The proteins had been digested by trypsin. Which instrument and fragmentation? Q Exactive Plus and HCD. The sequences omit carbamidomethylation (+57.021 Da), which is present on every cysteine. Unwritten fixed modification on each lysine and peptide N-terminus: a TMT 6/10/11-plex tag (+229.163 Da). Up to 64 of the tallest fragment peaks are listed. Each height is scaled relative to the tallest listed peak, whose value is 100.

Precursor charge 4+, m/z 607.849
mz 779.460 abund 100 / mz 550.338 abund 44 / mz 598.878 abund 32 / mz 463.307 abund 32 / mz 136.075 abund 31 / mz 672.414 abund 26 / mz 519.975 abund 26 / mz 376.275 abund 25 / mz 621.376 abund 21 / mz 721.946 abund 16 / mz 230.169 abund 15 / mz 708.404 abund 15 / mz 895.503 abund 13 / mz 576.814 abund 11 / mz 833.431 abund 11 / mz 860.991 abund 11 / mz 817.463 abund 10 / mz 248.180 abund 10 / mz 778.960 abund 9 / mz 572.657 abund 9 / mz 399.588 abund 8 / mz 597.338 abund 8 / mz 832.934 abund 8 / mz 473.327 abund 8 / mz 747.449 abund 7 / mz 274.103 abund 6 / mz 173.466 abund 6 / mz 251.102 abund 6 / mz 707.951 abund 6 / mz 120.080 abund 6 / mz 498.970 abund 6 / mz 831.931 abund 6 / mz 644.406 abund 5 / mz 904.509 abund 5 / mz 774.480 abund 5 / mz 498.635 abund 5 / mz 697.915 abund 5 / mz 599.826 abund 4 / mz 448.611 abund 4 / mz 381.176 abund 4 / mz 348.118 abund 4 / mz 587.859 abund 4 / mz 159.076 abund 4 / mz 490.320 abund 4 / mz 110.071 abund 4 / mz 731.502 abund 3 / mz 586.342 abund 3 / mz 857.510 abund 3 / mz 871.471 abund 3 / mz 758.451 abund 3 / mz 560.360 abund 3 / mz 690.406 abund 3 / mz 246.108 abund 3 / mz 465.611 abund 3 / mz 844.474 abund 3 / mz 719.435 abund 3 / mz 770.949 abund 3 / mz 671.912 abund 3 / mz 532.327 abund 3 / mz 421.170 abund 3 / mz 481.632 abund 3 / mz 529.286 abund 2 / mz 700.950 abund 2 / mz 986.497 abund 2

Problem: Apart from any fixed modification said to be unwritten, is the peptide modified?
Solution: No, none.

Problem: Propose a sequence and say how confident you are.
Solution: KRPVAADFVDYSASSK (99%)

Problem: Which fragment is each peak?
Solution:
* 376.28 = y1
* 463.31 = y2
* 550.34 = y3
* 621.38 = y4
* 708.40 = y5
* 871.47 = y6
* 986.50 = y7
* 598.88 = b7++
* 399.59 = b7+++
* 672.41 = b8++
* 448.61 = b8+++
* 721.95 = b9++
* 481.63 = b9+++
* 779.46 = b10++
* 519.98 = b10+++
* 860.99 = b11++
* 904.51 = b12++
* 532.33 = y3-H2O
* 770.95 = b10-NH3++
* 895.50 = b12-H2O++
* 159.08 = internal SA
* 246.11 = internal SAS
* 251.10 = internal YS
* 120.08 = immonium F
* 136.08 = immonium Y
* 230.17 = intact tag

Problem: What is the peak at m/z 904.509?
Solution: The signal at m/z 904.509 is annotated b12++: the first 12 residues (KRPVAADFVDYS), charge 2+.

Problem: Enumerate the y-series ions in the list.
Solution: y1, y2, y3, y4, y5, y6 and y7.